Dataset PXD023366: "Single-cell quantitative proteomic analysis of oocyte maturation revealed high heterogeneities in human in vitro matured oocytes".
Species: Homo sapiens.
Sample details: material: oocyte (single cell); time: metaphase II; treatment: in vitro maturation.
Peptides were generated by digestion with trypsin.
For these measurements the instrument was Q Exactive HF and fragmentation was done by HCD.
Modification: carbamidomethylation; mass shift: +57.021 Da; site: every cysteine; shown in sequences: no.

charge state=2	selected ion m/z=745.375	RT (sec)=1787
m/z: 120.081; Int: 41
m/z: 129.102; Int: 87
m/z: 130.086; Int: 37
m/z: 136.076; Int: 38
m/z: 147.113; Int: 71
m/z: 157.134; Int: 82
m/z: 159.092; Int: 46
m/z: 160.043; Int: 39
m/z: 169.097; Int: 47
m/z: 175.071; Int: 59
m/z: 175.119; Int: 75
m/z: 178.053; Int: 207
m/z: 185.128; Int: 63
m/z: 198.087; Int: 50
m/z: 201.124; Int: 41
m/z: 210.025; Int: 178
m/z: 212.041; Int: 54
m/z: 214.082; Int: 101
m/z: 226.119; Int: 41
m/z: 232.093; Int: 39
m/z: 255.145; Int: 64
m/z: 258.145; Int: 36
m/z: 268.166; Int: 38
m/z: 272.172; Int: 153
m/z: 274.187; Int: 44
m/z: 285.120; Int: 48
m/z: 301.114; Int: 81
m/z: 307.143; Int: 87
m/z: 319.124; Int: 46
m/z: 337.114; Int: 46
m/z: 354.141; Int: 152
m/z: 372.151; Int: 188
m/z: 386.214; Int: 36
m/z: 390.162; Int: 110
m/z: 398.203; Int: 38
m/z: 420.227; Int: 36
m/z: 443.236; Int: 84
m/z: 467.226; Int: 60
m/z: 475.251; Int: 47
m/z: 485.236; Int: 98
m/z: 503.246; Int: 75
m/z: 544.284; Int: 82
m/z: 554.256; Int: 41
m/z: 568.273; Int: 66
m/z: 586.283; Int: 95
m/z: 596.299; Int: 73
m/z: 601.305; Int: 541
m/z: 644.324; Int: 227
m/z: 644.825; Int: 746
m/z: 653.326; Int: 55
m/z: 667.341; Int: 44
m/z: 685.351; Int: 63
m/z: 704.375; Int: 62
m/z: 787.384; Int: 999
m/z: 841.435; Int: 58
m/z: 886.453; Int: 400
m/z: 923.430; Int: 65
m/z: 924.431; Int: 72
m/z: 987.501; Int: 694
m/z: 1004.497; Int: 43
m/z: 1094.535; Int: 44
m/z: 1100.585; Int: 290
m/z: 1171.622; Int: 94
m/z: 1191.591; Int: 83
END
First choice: SSGSALTVWGTGNPR - 99%
Mods: none
Chemical formula: C63H100N20O22
Theoretical neutral mass: 1488.7321 Da
Explained intensity: 60%
Bond coverage: 13 of 14
Source protein: GDP-L-fucose synthase (GFUS, Q13630)
Protein positions: 200-214
Species: Homo sapiens
Precursor neutral mass: 1488.735 Da
Residues whose order the peaks leave open: none
Ions assigned: 157.134 = int(AL-CO) | 159.092 = immonium W | 175.071 = b2 | 175.119 = y1 | 185.128 = int(AL) | 201.124 = int(TV) | 214.082 = b3-H2O | 232.093 = b3 | 255.145 = y2-NH3 | 272.172 = y2 | 301.114 = b4-H2O | 319.124 = b4 | 372.151 = b5-H2O | 386.214 = y3 | 390.162 = b5 | 443.236 = y4 | 475.251 = a6 | 485.236 = b6-H2O | 503.246 = b6 | 544.284 = y5 | 586.283 = b7-H2O | 601.305 = y6 | 685.351 = b8-H2O | 787.384 = y7 | 886.453 = y8 | 987.501 = y9 | 1100.585 = y10 | 1171.622 = y11